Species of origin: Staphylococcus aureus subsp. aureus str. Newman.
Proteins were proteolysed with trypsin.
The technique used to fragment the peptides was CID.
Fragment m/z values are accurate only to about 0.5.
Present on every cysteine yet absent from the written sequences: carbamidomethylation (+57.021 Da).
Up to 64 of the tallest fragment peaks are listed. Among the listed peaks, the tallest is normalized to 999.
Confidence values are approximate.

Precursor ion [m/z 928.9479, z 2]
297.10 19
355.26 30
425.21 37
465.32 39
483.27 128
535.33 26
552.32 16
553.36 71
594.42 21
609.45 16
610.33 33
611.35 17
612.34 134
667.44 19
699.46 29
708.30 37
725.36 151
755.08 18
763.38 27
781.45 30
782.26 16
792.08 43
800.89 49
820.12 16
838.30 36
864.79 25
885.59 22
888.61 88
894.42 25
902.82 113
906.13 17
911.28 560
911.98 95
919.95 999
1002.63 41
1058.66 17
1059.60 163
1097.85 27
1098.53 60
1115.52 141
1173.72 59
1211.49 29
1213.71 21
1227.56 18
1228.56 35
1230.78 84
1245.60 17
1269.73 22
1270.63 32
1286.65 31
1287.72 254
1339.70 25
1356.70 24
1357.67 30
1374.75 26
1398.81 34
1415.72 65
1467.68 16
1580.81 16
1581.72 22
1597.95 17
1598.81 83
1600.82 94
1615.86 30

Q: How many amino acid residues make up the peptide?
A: A total of 17 residues.

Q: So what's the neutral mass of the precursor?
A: In daltons, 1855.881, from (m/z − 1.00728) × 2.

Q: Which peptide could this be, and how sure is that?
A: QQGQQGGNGNYLEQIGR[Label:13C(6)15N(4)]
ID confidence: almost certain, 99%
Alternatives: -

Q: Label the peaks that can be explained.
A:
m/z 355.26: y3
m/z 425.21: b4-17
m/z 465.32: y4-18
m/z 483.27: y4
m/z 552.32: b5-18
m/z 553.36: b5-17
m/z 594.42: y5-18
m/z 610.33: b6-17
m/z 611.35: b6-17 isotope
m/z 612.34: y5
m/z 725.36: y6
m/z 781.45: b8-17
m/z 782.26: b8-17 isotope
m/z 800.89: y15^2+
m/z 838.30: b9-17
m/z 888.61: y7
m/z 919.95: parent-18^2+
m/z 1002.63: y8
m/z 1059.60: y9
m/z 1115.52: b11-17
m/z 1173.72: y10
m/z 1213.71: y11-17
m/z 1227.56: b12-18
m/z 1228.56: b12-17
m/z 1230.78: y11
m/z 1245.60: b12
m/z 1269.73: y12-18
m/z 1270.63: y12-17
m/z 1287.72: y12
m/z 1356.70: b13-18
m/z 1357.67: b13-17
m/z 1374.75: b13
m/z 1398.81: y13-17
m/z 1415.72: y13
m/z 1598.81: b15-17
m/z 1600.82: y15
m/z 1615.86: b15

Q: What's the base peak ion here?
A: The ion observed at m/z 919.95 is parent-18^2+. It represents the whole peptide after loss of water.